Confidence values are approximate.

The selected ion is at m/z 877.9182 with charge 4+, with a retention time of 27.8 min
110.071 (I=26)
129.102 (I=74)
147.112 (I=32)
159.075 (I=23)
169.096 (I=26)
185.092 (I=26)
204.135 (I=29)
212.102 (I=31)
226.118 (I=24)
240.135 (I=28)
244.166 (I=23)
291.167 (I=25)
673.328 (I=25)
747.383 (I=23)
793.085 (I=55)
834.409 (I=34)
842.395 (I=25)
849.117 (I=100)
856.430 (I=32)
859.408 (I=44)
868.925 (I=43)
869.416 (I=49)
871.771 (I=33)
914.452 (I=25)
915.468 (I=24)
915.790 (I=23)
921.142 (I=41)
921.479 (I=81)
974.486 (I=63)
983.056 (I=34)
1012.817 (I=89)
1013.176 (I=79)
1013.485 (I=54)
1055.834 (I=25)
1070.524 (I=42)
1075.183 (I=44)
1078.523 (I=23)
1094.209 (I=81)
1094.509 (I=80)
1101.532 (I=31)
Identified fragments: [(147.112, "y1"), (204.135, "y2"), (291.167, "y3"), (793.085, "y23³⁺"), (849.117, "y25³⁺"), (921.142, "y27³⁺"), (974.486, "y28³⁺"), (1055.834, "y30³⁺"), (159.075, "b2"), (129.102, "y1-H2O"), (212.102, "b3-H2O"), (110.071, "H immonium"), (921.479, "y27³⁺ iso1")]
Best match: ASAGGEDC[+57.0215]ESPAPEADRPHQRPFLIGVSGGTASGK
Probability correct: 90%
Runners-up: none close
Mods: carbamidomethylation on C8
Calculated monoisotopic mass: 3507.6437 Da
Mass error: -0.0 ppm
Intensity explained: 36%
Observed mass: 3507.644 Da

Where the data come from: Experimental condition: run type: standard. Fragmentation was done with HCD. Source: synthetic peptides.